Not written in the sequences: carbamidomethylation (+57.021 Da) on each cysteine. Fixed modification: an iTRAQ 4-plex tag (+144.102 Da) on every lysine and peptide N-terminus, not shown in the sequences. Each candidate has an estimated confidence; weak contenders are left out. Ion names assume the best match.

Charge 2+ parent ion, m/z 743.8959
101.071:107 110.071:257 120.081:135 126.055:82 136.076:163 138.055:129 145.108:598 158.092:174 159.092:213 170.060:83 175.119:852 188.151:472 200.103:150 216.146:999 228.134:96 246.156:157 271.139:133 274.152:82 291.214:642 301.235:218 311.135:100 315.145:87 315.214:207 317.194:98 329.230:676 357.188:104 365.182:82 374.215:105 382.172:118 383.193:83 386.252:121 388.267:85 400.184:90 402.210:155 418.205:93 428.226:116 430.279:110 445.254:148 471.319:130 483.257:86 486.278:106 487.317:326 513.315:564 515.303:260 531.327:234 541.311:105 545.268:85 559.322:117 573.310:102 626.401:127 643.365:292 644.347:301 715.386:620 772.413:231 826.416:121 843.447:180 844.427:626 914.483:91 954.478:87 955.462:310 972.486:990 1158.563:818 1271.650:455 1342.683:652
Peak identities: 175.119 [y1 +R]; 246.156 [y2 +A]; 374.215 [y3 +Q]; 445.254 [y4 +A]; 573.310 [y5 +Q]; 644.347 [y6 +A]; 715.386 [y7 +A]; 844.427 [y8 +E]; 972.486 [y9 +Q]; 1158.563 [y10 +W]; 1271.650 [y11 +L]; 216.146 [b1 +A]; 329.230 [b2 +L]; 643.365 [b4 +WQ]; 772.413 [b5 +E]; 843.447 [b6 +A]; 914.483 [b7 +A]; 158.092 [y1-NH3]; 357.188 [y3-NH3]; 428.226 [y4-NH3]; 954.478 [y9-H2O]; 955.462 [y9-NH3]; 826.416 [b6-NH3]; 188.151 [a1]; 301.235 [a2]; 487.317 [a3]; 200.103 [int AQ]; 271.139 [int AAQ]; 315.145 [int WQ]; 400.184 [int QEAA]; 101.071 [immonium Q]; 159.092 [immonium W]; 145.108 [whole tag]
Best match: ALWQEAAQAQAR
Assignment confidence: 0.99
PTMs: only the fixed ones; Theoretical neutral mass: 1485.7810 Da; Precursor mass error: -2.5 ppm; Explained intensity: 67%; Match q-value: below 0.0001; Residues whose order the peaks leave open: none

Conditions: Species sampled: Mus musculus. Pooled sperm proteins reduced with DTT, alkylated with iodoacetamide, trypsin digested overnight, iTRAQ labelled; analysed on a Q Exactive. Conditions of this sample: material: sperm; itraq mix: Cmtm4 knockout and wild type. The proteins were cleaved with trypsin. The data come from Q Exactive.